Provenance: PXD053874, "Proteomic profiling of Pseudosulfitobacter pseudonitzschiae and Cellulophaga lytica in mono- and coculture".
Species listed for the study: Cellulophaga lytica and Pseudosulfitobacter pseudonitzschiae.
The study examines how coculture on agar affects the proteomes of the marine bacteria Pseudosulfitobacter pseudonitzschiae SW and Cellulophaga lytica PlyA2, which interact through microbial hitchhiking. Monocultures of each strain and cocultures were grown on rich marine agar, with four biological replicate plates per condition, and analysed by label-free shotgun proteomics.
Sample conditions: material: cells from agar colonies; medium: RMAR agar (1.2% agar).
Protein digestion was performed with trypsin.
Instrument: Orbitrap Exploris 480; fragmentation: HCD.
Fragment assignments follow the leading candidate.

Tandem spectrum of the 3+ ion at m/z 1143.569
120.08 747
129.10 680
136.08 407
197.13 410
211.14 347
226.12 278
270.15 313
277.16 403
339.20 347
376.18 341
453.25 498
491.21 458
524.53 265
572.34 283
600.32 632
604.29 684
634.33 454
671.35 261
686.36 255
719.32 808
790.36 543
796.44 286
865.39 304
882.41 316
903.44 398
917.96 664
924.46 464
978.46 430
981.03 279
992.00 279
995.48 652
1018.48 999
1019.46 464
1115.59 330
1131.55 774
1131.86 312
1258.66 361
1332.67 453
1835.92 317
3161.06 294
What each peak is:
* 120.08 = immonium F
* 129.10 = y1-H2O
* 136.08 = immonium Y
* 197.13 = PV internal
* 211.14 = PI internal
* 277.16 = b2
* 339.20 = PIQ internal
* 376.18 = y3
* 453.25 = PIQN internal
* 491.21 = y4
* 600.32 = PIQNF internal
* 604.29 = y5
* 634.33 = b5-H2O
* 719.32 = y6
* 790.36 = y7
* 903.44 = y8
* 917.96 = y17 2+
* 924.46 = b8
* 978.46 = b9-NH3
* 995.48 = b9
* 1018.48 = y9
* 1131.55 = y10
Top hit: IYLFDSNAAPIQNFPVYGSSLIDLADIDNDK (90%)
Calculated monoisotopic mass: 3427.6824 Da; Share of listed intensity explained: 68%; Backbone bonds with an ion: 12 of 30; Taxon: Cellulophaga lytica; Stretches of unproven order: I1-Y2, L3-A8, P10-F14, P15-L21, N29-K31